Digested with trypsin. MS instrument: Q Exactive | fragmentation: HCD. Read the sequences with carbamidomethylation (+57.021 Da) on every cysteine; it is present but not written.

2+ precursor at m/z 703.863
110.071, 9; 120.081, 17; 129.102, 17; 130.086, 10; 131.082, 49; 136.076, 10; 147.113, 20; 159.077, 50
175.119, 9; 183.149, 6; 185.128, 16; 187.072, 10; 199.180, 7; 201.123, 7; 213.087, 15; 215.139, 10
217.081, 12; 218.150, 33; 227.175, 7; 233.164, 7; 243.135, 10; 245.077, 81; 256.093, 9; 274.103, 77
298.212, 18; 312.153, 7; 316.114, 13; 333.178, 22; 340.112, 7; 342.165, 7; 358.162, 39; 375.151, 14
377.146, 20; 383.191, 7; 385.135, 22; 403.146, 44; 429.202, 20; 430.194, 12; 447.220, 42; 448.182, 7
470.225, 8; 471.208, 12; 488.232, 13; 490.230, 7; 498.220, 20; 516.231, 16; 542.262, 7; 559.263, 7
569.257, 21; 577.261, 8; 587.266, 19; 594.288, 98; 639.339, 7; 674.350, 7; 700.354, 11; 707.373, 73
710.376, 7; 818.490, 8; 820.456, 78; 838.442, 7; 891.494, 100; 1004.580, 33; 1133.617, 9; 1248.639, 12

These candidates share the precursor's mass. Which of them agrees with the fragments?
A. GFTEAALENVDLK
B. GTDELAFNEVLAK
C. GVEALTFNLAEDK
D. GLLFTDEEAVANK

It is B, GTDELAFNEVLAK.

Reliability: 99%
Peak labels: 147.113 y1, 218.150 y2, 820.456 y7, 891.494 y8, 1004.580 y9, 1133.617 y10, 1248.639 y11, 159.077 b2, 274.103 b3, 403.146 b4, 516.231 b5, 587.266 b6, 129.102 y1-H2O, 130.086 y1-NH3, 201.123 y2-NH3, 256.093 b3-H2O, 385.135 b4-H2O, 498.220 b5-H2O, 569.257 b6-H2O, 131.082 a2, 375.151 a4, 488.232 a5, 185.128 int(LA), 215.139 int(EL-CO), 217.081 int(TD), 243.135 int(EL), 245.077 int(DE), 358.162 int(DEL), 429.202 int(DELA), 490.230 int(FNEV), 120.081 immonium F